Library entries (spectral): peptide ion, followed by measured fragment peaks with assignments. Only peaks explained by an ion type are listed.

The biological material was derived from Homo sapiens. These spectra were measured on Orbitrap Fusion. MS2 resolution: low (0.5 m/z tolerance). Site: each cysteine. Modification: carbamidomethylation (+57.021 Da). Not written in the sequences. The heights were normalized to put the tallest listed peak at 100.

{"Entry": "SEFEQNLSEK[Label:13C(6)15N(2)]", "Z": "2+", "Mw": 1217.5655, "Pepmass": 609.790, "mz": [120.14, 137.12, 155.10, 189.09, 199.07, 217.09, 266.10, 284.09, 346.11, 354.09, 364.15, 371.16, 372.11, 467.16, 484.27, 493.18, 581.19, 598.29, 599.30, 604.26, 709.33, 710.34, 726.38, 727.35, 820.35, 837.35, 855.36, 856.36, 984.42, 985.38, 1002.44, 1003.41], "i": [97.36, 25.15, 24.11, 100.00, 9.20, 81.25, 8.95, 12.34, 6.29, 13.81, 8.62, 42.75, 14.88, 6.05, 23.94, 6.12, 5.54, 32.15, 13.49, 5.86, 28.10, 9.88, 49.07, 14.20, 6.45, 16.63, 54.15, 23.33, 5.56, 6.38, 73.93, 36.79], "label": ["immonium F", "y1-H2O", "y1", "a2", "b2-H2O", "b2", "y2-H2O", "y2", "b3-H2O", "y3-NH3", "b3", "y3", "y3 13C", "y4-NH3", "y4", "b4", "y5-NH3", "y5", "y5 13C", "b5-NH3", "y6-NH3", "y6-NH3 13C", "y6", "y6 13C", "a7", "y7-H2O", "y7", "y7 13C", "y8-H2O", "y8-NH3", "y8", "y8 13C"]}
Estimated confidence: 99%

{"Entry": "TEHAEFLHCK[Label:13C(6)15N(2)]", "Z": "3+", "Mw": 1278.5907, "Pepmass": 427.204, "mz": [120.13, 137.12, 155.06, 203.10, 226.73, 231.15, 297.16, 298.12, 315.12, 368.13, 434.15, 439.17, 452.17, 453.13, 457.16, 565.26, 568.22, 712.31, 912.41], "i": [71.88, 100.00, 49.68, 48.00, 30.27, 11.85, 15.25, 56.88, 76.95, 27.00, 14.11, 19.06, 59.42, 10.38, 18.16, 14.97, 20.37, 11.71, 11.44], "label": ["immonium F", "y1-H2O", "y1", "a2", "y3²⁺", "b2", "y2-H2O", "y2-NH3", "y2", "b3", "y3-H2O", "b4", "y3", "y3 13C", "y7²⁺", "y4", "b5", "y5", "y7"]}
Estimated confidence: 99%

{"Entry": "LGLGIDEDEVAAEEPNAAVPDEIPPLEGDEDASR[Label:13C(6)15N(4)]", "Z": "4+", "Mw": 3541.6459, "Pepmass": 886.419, "mz": [185.11, 343.11, 426.22, 441.20, 454.24, 549.88, 569.33, 587.22, 598.42, 759.27, 760.27, 813.43, 853.34, 862.55, 942.41, 943.36, 1001.36, 1002.38, 1041.44, 1098.44, 1099.45, 1112.49, 1113.56, 1183.49, 1195.46, 1196.44, 1312.54, 1441.58, 1442.55, 1649.60, 1650.62], "i": [5.21, 13.57, 2.78, 2.48, 4.61, 13.56, 2.48, 5.34, 100.00, 12.25, 4.04, 2.37, 5.10, 5.47, 3.79, 2.58, 7.60, 3.84, 5.08, 19.42, 11.83, 5.12, 2.83, 3.17, 29.44, 21.11, 3.12, 5.72, 5.76, 5.16, 3.87], "label": ["y1", "y3", "a5", "y4-NH3", "b5", "y10²⁺", "b6", "y5", "y11²⁺", "y7", "y7 13C", "b8", "b17-H2O²⁺", "b17²⁺", "b9", "b9 13C", "y9", "y9 13C", "b10", "y10", "y10 13C", "b11", "b11 13C", "b12", "y11", "y11 13C", "b13", "b14", "b14 13C", "y15", "y15 13C"]}
Estimated confidence: 99%

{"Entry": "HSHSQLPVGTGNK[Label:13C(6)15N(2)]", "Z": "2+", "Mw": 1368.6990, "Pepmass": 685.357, "mz": [137.04, 155.08, 197.09, 225.08, 252.07, 269.14, 326.12, 427.19, 449.23, 466.23, 484.26, 559.21, 573.47, 577.19, 583.32, 662.29, 672.37, 673.33, 676.52, 680.34, 681.31, 690.30, 691.30, 793.43, 794.43, 886.40, 887.45, 921.50, 1008.49, 1009.52, 1145.54, 1146.57, 1232.53, 1233.55], "i": [54.88, 25.07, 20.31, 85.69, 11.33, 16.24, 50.88, 17.22, 16.58, 26.51, 39.16, 12.59, 24.46, 13.22, 9.14, 30.54, 24.85, 12.27, 45.78, 100.00, 25.93, 46.22, 22.11, 16.96, 8.01, 11.65, 8.27, 9.19, 43.92, 29.22, 29.88, 14.48, 12.76, 11.09], "label": ["y1-H2O", "y1", "a2", "b2", "y2-NH3", "y2", "y3", "y4", "b4", "y5-H2O", "y5", "b5-H2O", "y11²⁺", "b5", "y6", "a6 or y7-H2O", "b6-H2O", "b6-H2O 13C", "p-H2O²⁺", "y7", "y7 13C", "b6", "b6 13C", "y8", "y8 13C", "b8", "b8 13C", "y9", "y10", "y10 13C", "y11", "y11 13C", "y12", "y12 13C"]}
Estimated confidence: 99%

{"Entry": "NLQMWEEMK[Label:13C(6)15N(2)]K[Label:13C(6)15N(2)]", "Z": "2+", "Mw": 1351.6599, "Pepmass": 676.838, "mz": [137.07, 155.00, 159.03, 200.09, 228.07, 291.18, 339.11, 356.10, 422.28, 551.34, 680.32, 866.41, 867.39, 997.46, 998.43, 1108.45, 1109.39, 1125.45, 1126.45], "i": [54.77, 31.01, 31.01, 100.00, 45.13, 21.60, 16.50, 29.52, 17.97, 13.53, 18.53, 43.85, 15.26, 49.92, 16.38, 26.35, 11.94, 27.60, 15.01], "label": ["y1-H2O", "y1", "immonium W", "a2", "b2", "y2", "b3-NH3", "b3", "y3", "y4", "y5", "y6", "y6 13C", "y7", "y7 13C", "y8-NH3", "y8-NH3 13C", "y8", "y8 13C"]}
Estimated confidence: 99%

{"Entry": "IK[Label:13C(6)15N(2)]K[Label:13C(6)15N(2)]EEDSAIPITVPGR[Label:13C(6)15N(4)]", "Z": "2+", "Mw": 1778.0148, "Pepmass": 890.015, "mz": [185.12, 250.15, 321.11, 339.18, 386.28, 438.29, 497.35, 515.32, 539.27, 644.34, 749.46, 750.46, 759.42, 765.50, 824.40, 833.61, 862.52, 863.49, 917.44, 918.49, 933.54, 934.51, 1012.53, 1020.58, 1021.55, 1030.54, 1031.58, 1135.59, 1136.58, 1264.65, 1265.59, 1375.69, 1393.66, 1394.67, 1440.71, 1529.76, 1530.75], "i": [6.87, 6.48, 5.72, 36.65, 5.81, 8.16, 3.51, 9.16, 9.86, 4.97, 100.00, 26.68, 7.62, 29.88, 5.98, 19.20, 20.28, 5.99, 15.97, 6.33, 11.18, 4.59, 5.00, 28.05, 14.58, 27.71, 14.88, 23.50, 9.72, 27.27, 14.00, 3.47, 29.64, 21.90, 7.14, 10.35, 7.30], "label": ["y1", "b2", "y3-H2O", "y3", "b3", "y4", "b4-H2O", "b4", "y5", "b5", "y7", "y7 13C", "b6", "y14²⁺", "y15-H2O²⁺", "y15²⁺", "y8", "y8 13C", "b8", "b8 13C", "y9", "y9 13C", "b9-H2O", "y10", "y10 13C", "b9", "b9 13C", "y11", "y11 13C", "y12", "y12 13C", "y13-H2O", "y13", "y13 13C", "b13", "y14", "y14 13C"]}
Estimated confidence: 99%